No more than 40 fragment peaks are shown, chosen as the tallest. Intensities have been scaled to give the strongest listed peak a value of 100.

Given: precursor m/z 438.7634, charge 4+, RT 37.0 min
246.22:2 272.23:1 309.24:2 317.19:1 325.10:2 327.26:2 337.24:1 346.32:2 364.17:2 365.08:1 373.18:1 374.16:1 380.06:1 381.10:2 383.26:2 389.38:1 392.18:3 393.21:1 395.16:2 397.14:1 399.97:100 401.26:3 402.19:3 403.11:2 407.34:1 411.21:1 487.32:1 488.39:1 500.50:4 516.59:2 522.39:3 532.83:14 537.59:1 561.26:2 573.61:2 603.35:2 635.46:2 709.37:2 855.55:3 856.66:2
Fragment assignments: 399.97: y8(2+) | 603.35: y12-H2O(2+)
Putative peptide: KALESILPTAPSAGLKR, about even
Observed mass: 1751.024 Da

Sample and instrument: Sample from Homo sapiens. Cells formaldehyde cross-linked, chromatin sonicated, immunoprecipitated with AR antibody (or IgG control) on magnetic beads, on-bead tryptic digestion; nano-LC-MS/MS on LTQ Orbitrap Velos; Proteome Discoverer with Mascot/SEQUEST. Recorded for this sample: material: breast cancer cell line chromatin; extract: chromatin immunoprecipitation (RIME). The protein sample was treated with trypsin for digestion. Fragment spectra were generated by CID and measured on LTQ Orbitrap Velos. Fragment tolerance: 0.5 m/z.